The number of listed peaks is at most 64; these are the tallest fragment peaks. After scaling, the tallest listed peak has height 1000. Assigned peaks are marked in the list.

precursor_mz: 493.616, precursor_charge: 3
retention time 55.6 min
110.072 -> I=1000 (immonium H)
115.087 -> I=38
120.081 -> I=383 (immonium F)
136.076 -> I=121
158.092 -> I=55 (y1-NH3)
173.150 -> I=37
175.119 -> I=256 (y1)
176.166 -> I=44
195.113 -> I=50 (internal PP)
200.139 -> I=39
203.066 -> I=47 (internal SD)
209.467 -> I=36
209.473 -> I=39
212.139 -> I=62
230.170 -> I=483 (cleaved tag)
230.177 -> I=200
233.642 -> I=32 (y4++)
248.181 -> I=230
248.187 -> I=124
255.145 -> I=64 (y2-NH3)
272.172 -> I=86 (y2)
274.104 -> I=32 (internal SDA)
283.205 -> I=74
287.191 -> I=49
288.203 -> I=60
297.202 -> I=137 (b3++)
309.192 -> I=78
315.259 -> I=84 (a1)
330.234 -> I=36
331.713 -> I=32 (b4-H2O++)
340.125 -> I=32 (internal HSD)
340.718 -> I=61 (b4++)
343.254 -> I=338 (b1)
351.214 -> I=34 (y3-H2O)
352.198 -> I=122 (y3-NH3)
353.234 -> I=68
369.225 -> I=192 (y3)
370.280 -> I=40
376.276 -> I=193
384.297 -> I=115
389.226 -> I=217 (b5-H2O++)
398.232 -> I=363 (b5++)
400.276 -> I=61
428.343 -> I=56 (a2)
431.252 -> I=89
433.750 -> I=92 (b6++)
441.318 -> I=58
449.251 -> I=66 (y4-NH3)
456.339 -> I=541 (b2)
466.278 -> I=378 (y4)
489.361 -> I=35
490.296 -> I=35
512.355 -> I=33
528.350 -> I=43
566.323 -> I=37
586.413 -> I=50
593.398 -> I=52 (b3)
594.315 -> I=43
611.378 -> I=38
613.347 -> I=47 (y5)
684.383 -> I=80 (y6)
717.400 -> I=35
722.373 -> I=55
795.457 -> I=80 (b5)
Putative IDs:
1. [TMT6plex]-LLHSDAFPPPR (prob. 99%)
Calculated monoisotopic mass: 1477.8244 Da
Intensity explained: 71%
Bond coverage: 10 of 10
Taxon: Homo sapiens
Observed mass: 1477.826 Da
Order not shown by the fragments: none

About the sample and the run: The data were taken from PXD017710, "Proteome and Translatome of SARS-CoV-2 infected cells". Sample source (organism): Homo sapiens. Sample conditions: run type: fraction series; material: cells; fraction: 6. enzyme=trypsin. Note that the data were acquired on Q Exactive HF with HCD fragmentation.